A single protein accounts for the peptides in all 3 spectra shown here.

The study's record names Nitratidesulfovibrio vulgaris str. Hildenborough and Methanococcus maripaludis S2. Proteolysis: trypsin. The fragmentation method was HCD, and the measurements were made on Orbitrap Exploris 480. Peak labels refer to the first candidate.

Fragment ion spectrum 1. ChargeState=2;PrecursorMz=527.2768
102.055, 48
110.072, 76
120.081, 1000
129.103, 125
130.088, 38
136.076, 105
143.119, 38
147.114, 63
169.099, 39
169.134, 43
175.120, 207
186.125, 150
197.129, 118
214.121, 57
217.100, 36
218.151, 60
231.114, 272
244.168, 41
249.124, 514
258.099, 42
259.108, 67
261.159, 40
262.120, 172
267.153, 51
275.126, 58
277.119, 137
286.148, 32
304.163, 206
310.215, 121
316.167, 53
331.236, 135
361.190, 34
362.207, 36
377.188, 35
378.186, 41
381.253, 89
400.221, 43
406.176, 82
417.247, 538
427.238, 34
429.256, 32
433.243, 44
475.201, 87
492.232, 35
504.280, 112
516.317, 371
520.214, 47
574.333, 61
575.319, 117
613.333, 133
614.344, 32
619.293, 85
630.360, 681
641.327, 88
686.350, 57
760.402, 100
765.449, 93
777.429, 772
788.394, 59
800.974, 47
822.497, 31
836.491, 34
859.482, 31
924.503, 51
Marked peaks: 102.055 a1; 120.081 imm. F; 175.120 y1; 249.124 a2; 259.108 b2-H2O; 262.120 internal-FN; 277.119 b2; 304.163 y2; 361.190 internal-FNV; 400.221 y3-NH3; 406.176 b3-H2O; 417.247 y3; 516.317 y4; 613.333 y5-NH3; 619.293 b5-H2O; 630.360 y5; 760.402 y6-NH3; 777.429 y6; 924.503 y7
Best candidate: EFFNVLER 0.99
Apparently also in the isolation window: NVYMTLGNLAAATNK, charge 3, m/z 527.61; its peaks: 147.114 y1; 214.121 b2; 261.159 y2; 362.207 y3; 433.243 y4; 504.280 y5; 575.319 y6

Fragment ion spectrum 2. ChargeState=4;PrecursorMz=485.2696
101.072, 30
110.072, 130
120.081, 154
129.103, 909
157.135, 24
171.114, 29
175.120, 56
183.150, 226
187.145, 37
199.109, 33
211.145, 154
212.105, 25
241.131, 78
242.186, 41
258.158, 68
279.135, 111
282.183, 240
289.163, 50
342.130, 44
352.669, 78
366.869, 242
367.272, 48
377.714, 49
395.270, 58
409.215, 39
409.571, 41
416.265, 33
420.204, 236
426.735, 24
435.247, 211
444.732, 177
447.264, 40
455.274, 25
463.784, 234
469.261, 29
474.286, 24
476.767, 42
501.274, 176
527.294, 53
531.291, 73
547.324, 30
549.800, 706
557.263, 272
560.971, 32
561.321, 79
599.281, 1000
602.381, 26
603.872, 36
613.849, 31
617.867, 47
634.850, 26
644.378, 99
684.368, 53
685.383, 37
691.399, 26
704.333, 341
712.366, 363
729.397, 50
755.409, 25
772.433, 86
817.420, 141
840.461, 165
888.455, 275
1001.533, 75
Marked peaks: 110.072 imm. H; 120.081 imm. F; 175.120 y1; 183.150 internal-PL-CO; 211.145 internal-PL; 241.131 b2-NH3; 242.186 internal-LK; 258.158 b2; 279.135 y4 2+; 282.183 internal-PLA; 289.163 y2; 342.130 internal-PED; 352.669 y5 2+; 366.869 y9 3+; 395.270 internal-PLAI; 409.215 y6 2+; 409.571 y10 3+; 420.204 y3; 444.732 y7 2+; 447.264 y11 3+; 469.261 b8 2+; 501.274 y8 2+; 549.800 y9 2+; 557.263 y4; 560.971 y14 3+; 561.321 b10 2+; 599.281 b5; 613.849 y10 2+; 617.867 b11 2+; 684.368 a6; 691.399 b12 2+; 704.333 y5; 712.366 b6; 817.420 y6; 840.461 b7; 888.455 y7; 1001.533 y8
Best candidate: TRPEDLKPLAIFHMNR 0.99

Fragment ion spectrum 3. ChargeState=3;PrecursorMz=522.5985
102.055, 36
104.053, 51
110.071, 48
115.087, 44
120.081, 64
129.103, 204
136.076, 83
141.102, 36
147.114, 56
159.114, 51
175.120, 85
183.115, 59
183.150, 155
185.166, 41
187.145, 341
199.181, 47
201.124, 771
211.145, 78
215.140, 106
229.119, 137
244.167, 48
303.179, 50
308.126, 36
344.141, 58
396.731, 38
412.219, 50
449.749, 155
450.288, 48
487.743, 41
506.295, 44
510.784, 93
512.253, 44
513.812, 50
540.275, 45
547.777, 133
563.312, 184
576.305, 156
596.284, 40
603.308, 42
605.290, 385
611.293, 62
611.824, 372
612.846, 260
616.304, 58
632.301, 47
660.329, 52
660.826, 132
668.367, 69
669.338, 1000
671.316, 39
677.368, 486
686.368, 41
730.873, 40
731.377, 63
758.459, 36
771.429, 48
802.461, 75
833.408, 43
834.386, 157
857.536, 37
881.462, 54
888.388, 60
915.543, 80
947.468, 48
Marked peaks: 102.055 imm. E; 104.053 imm. M; 120.081 imm. F; 129.103 y1-H2O; 147.114 y1; 201.124 a2; 229.119 b2; 396.731 y6 2+; 450.288 y3; 510.784 y8 2+; 576.305 y9 2+; 603.308 y10-NH3 2+; 611.824 y10 2+; 660.329 y11-H2O 2+; 660.826 y11-NH3 2+; 669.338 y11 2+
Best candidate: DLDAMVERGEFRK 0.99

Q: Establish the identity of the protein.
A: Sigma-54 dependent DNA-binding response regulator (DVU_3023, Q726T3, Nitratidesulfovibrio vulgaris).

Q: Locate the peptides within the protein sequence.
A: DLDAMVERGEFRK (284-296), TRPEDLKPLAIFHMNR (314-329), EFFNVLER (360-367).

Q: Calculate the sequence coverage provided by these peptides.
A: covered=37; length=474 residues; coverage=8%